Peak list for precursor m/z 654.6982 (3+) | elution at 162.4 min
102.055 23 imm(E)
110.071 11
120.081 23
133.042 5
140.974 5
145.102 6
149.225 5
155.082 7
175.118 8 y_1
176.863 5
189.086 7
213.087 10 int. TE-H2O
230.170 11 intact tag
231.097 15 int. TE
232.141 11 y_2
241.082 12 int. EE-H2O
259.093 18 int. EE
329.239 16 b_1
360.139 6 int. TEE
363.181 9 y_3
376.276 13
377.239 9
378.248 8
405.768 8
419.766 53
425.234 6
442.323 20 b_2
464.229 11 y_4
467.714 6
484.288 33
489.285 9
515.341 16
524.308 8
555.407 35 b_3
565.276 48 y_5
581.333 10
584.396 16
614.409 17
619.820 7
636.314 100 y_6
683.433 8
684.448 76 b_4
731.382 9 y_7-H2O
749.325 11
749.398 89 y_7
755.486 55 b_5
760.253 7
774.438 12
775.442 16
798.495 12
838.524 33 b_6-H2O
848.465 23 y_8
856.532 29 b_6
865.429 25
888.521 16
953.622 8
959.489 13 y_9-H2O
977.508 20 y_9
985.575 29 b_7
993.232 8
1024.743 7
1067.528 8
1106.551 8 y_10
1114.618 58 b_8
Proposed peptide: (tmt)-VILEATEEVLATTMGR - 99%
Modifications: a TMT 6/10/11-plex tag on the N-terminus
Chemical formula: C82[13C]4H149N20[15N]O28S
Calculated monoisotopic mass: 1961.0706 Da
Share of listed intensity explained: 65%
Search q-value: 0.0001
Protein match: Tudor domain-containing protein (GARRE1, A0ABI8A734)
Protein positions: 406-421
Measured neutral mass: 1961.073 Da

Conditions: Organism of origin: Felis catus. Experimental condition: material: kidney medulla. The digest was prepared with trypsin. These spectra were measured on Orbitrap Fusion Lumos.